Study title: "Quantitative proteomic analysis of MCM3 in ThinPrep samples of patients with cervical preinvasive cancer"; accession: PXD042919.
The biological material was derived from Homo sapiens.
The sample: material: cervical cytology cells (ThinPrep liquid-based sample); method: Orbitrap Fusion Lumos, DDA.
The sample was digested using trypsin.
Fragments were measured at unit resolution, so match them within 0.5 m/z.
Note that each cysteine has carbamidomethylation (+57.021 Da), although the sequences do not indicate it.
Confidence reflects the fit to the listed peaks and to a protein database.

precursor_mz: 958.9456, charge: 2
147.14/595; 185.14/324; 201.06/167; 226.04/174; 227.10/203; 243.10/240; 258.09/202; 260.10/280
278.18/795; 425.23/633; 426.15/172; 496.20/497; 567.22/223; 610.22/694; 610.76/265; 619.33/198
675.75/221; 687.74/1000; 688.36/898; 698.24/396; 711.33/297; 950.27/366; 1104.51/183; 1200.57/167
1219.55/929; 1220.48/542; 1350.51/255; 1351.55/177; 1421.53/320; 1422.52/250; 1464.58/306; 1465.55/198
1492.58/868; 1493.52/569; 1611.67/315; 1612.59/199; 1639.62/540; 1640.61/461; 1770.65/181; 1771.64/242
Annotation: {"147.14": "y1", "185.14": "b2", "260.10": "y2-H2O", "278.18": "y2", "425.23": "y3", "426.15": "y3+i", "496.20": "y4", "567.22": "y5", "610.22": "b10(2+)", "675.75": "b11(2+)", "698.24": "y6", "711.33": "b12(2+)", "950.27": "parent-H2O(2+)", "1104.51": "b9", "1219.55": "b10", "1220.48": "b10+i", "1350.51": "b11", "1351.55": "b11+i", "1421.53": "b12", "1422.52": "b12+i", "1492.58": "b13", "1493.52": "b13+i", "1639.62": "b14", "1640.61": "b14+i", "1770.65": "b15", "1771.64": "b15+i"}
Interpretation: LAE[+14.0157]QAERYEDMAAFMK
Posterior probability: 35%
Not ruled out: LAEQAERYE[+14.0157]DMAAFMK (prob. 20%); LAEQAE[+14.0157]RYEDMAAFMK (prob. 20%); LAEQAER[+14.0157]YEDMAAFMK (prob. 10%)
From protein: 14-3-3 protein sigma (SFN, P31947); Location: 12-27; Taxon: Homo sapiens